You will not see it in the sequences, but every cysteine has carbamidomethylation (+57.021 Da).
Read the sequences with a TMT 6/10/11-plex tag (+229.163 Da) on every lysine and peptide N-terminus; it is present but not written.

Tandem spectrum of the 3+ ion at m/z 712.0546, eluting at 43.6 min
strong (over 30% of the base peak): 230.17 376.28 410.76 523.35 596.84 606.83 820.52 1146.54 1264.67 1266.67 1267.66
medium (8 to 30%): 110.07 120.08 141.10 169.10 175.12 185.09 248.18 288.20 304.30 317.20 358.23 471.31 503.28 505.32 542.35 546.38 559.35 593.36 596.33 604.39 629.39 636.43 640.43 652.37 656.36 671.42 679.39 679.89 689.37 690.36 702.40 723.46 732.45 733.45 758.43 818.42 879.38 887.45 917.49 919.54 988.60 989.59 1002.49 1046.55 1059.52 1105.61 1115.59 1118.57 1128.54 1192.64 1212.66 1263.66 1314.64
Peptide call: QLASEEDGSPAPSLFK (very strong)
PTMs: only the fixed ones
Formula: C89[13C]8H154N20[15N]2O31
Calculated monoisotopic mass: 2133.1359 Da
Mass error: +2.8 ppm
Peak annotations:
120.08	F immonium
230.17	cleaved tag
358.23	b1
376.28	y1
410.76	y5²⁺
471.31	b2
523.35	y2
542.35	b3
629.39	b4
636.43	y3
723.46	y4
758.43	b5
820.52	y5
988.60	y7
1002.49	b7
1059.52	b8
1128.54	b9-H2O
1146.54	b9
1314.64	b11

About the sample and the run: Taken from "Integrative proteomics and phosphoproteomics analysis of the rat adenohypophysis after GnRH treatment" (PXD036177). The material is from Rattus norvegicus. Sample details: material: adenohypophysis; multiplexed conditions: negative control and GnRH (gonadorelin) treated. The protease used was trypsin. Mass spectrometer: Q Exactive HF. Fragmentation method: HCD.